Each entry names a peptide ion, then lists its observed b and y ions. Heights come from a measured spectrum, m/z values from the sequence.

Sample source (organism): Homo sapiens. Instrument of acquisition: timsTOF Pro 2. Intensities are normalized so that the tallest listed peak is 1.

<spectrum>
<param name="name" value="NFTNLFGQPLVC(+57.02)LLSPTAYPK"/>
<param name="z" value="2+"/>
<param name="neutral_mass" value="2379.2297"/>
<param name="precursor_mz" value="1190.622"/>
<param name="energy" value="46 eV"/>
<x>244.166 262.119 407.229 477.209 478.266 590.293 676.366 737.362 763.398 794.383 876.483 922.442 989.567 1019.495 1149.597 1231.647 1248.666 1361.750 1391.678 1458.802 1586.861 1617.846 1643.883</x>
<h>0.13 0.38 0.28 0.34 0.35 0.48 0.43 0.35 0.39 0.47 0.14 1.00 0.03 0.28 0.28 0.19 0.03 0.28 0.17 0.39 0.18 0.18 0.33</h>
<ion>"y(2)" "b(2)" "y(3)" "b(4)" "y(4)" "b(5)" "y(6)" "b(6)" "y(7)" "b(7)" "y(8)" "b(8)" "y(9)" "b(9)" "y(10)" "b(11)" "y(11)" "y(12)" "b(12)" "y(13)" "y(14)" "b(14)" "y(15)"</ion>
</spectrum>

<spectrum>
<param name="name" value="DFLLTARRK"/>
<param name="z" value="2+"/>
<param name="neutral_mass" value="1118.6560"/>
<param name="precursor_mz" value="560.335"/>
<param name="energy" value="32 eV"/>
<x>263.103 303.214 376.187 530.352 631.400 744.484 817.457 857.568 973.558</x>
<h>1.00 0.36 0.43 0.35 0.22 0.05 0.42 0.37 0.30</h>
<ion>"b(2)" "y(2)" "b(3)" "y(4)" "y(5)" "y(6)" "b(7)" "y(7)" "b(8)"</ion>
</spectrum>

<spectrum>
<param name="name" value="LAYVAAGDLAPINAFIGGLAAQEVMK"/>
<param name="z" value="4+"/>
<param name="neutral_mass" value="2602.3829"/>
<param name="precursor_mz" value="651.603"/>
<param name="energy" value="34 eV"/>
<x>348.192 377.222 447.260 506.264 518.297 634.323 705.360 761.383 776.397 865.469 874.467 889.481 945.504 946.503 1003.524 1116.608 1269.684 1340.721 1448.757</x>
<h>0.49 0.44 0.57 0.52 0.72 0.65 0.59 0.84 1.00 0.33 0.17 0.33 0.38 0.18 0.32 0.79 0.25 0.23 0.42</h>
<ion>"b(3)" "y(3)" "b(4)" "y(4)" "b(5)" "y(5)" "y(6)" "b(8)" "y(7)" "y(17) 2+" "b(9)" "y(8)" "b(10)" "y(9)" "y(10)" "y(11)" "b(13)" "b(14)" "y(14)"</ion>
</spectrum>

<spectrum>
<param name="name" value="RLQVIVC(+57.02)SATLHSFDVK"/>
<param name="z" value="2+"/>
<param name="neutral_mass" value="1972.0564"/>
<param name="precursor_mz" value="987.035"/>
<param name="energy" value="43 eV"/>
<x>497.319 508.277 610.404 709.472 732.367 845.452 956.535</x>
<h>0.40 0.53 0.93 0.44 0.70 0.58 1.00</h>
<ion>"b(4)" "y(4)" "b(5)" "b(6)" "y(6)" "y(7)" "b(8)"</ion>
</spectrum>

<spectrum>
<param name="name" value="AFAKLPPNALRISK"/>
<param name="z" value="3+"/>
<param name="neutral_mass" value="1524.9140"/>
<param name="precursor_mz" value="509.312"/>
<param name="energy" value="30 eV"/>
<x>290.150 344.229 498.303 503.330 531.329 554.846 616.414 654.411 687.451 801.494 839.477 898.547 910.515 995.600</x>
<h>0.07 1.00 0.83 0.54 0.72 0.82 0.12 0.59 0.47 0.24 0.53 0.13 0.05 0.60</h>
<ion>"b(3)" "y(6) 2+" "y(9) 2+" "y(4)" "b(5)" "y(10) 2+" "y(5)" "y(12) 2+" "y(6)" "y(7)" "b(8)" "y(8)" "b(9)" "y(9)"</ion>
</spectrum>

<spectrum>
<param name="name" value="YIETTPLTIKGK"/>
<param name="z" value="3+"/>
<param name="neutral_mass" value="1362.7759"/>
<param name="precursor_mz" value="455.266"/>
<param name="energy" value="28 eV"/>
<x>332.229 445.313 544.322 546.361 600.864 659.445 756.498 857.545 958.593 1087.636</x>
<h>0.34 0.54 0.67 1.00 0.41 0.51 0.29 0.31 0.32 0.20</h>
<ion>"y(3)" "y(4)" "y(10) 2+" "y(5)" "y(11) 2+" "y(6)" "y(7)" "y(8)" "y(9)" "y(10)"</ion>
</spectrum>

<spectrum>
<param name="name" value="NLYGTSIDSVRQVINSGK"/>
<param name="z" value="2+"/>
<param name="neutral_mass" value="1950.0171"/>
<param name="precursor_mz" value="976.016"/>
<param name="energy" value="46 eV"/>
<x>228.134 291.166 405.209 1050.510 1202.649 1206.611 1315.733 1402.765 1560.834</x>
<h>1.00 0.47 0.36 0.38 0.38 0.44 0.56 0.37 0.25</h>
<ion>"b(2)" "y(3)" "y(4)" "b(10)" "y(11)" "b(11)" "y(12)" "y(13)" "y(15)"</ion>
</spectrum>

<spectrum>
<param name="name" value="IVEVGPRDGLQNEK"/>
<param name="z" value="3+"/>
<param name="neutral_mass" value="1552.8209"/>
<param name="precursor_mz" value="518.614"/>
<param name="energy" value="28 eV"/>
<x>342.202 390.198 480.249 498.292 528.775 557.286 606.820 671.341 688.362 720.876 803.389 923.495 959.490 1036.579 1056.543 1113.565 1212.633</x>
<h>0.14 0.14 0.23 0.24 0.15 0.18 0.16 1.00 0.12 0.38 0.10 0.08 0.08 0.08 0.09 0.19 0.08</h>
<ion>"b(3)" "y(3)" "y(8) 2+" "b(5)" "y(9) 2+" "y(10) 2+" "y(11) 2+" "y(12) 2+" "y(6)" "y(13) 2+" "y(7)" "b(9)" "y(8)" "b(10)" "y(9)" "y(10)" "y(11)"</ion>
</spectrum>

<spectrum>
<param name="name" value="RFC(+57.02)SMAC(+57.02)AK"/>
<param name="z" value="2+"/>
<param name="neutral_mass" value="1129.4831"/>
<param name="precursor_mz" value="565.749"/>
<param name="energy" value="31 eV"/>
<x>378.181 551.240 667.290 753.317 913.348 974.389 984.385</x>
<h>0.91 1.00 0.10 0.70 0.70 0.15 0.41</h>
<ion>"y(3)" "b(4)" "y(6)" "b(6)" "b(7)" "y(8)" "b(8)"</ion>
</spectrum>

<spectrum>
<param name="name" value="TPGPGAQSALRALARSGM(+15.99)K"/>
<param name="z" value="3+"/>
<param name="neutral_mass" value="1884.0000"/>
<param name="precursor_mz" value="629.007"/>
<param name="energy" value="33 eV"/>
<x>256.129 503.285 554.299 594.303 595.345 638.861 665.340 702.891 738.409 766.920 767.926 815.446 843.957 849.461 869.954 880.452 892.483 1005.562 1107.591</x>
<h>0.29 0.43 0.27 0.07 0.37 0.46 0.14 1.00 0.37 0.28 0.50 0.67 0.46 0.08 0.27 0.42 0.35 0.19 0.17</h>
<ion>"b(3)" "y(9) 2+" "b(12) 2+" "y(5)" "y(11) 2+" "y(12) 2+" "y(6)" "y(13) 2+" "y(14) 2+" "y(15) 2+" "b(16) 2+" "y(16) 2+" "y(17) 2+" "y(8)" "b(18) 2+" "b(10)" "y(18) 2+" "y(9)" "b(12)"</ion>
</spectrum>

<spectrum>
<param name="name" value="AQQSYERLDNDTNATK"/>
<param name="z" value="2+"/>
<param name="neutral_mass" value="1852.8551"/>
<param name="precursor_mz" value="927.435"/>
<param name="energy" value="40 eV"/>
<x>534.288 649.315 707.299 863.401 1091.512 1421.629 1606.709</x>
<h>0.97 1.00 0.74 0.99 0.80 0.63 0.50</h>
<ion>"y(5)" "y(6)" "b(6)" "b(7)" "b(9)" "b(12)" "b(14)"</ion>
</spectrum>

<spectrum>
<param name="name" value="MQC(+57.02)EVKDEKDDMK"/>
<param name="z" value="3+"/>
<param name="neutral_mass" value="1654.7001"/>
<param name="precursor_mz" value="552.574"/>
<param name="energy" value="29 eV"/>
<x>278.153 393.180 420.137 504.737 549.180 554.271 618.792 632.271 636.302 648.248 689.784 698.808 762.837 765.345 880.372 1020.412</x>
<h>0.70 0.37 0.85 0.72 0.46 0.29 0.54 0.36 1.00 0.44 0.78 0.71 0.60 0.76 0.51 0.51</h>
<ion>"y(2)" "y(3)" "b(3)" "y(8) 2+" "b(4)" "y(9) 2+" "y(10) 2+" "b(10) 2+" "y(5)" "b(5)" "b(11) 2+" "y(11) 2+" "y(12) 2+" "y(6)" "y(7)" "b(8)"</ion>
</spectrum>

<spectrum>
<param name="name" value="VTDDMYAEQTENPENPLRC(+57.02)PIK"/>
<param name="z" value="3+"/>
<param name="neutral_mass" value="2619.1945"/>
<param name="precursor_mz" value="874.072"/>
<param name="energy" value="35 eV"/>
<x>431.177 499.284 562.218 612.332 669.353 725.281 796.318 848.428 912.949 948.468 1029.999 1095.520 1153.033 1210.547 1261.070</x>
<h>0.76 0.79 0.56 0.17 0.56 0.43 0.48 0.77 0.84 0.62 0.98 1.00 0.52 0.71 0.56</h>
<ion>"b(4)" "y(8) 2+" "b(5)" "y(10) 2+" "y(11) 2+" "b(6)" "b(7)" "y(14) 2+" "y(15) 2+" "y(16) 2+" "y(17) 2+" "y(18) 2+" "y(19) 2+" "y(20) 2+" "y(21) 2+"</ion>
</spectrum>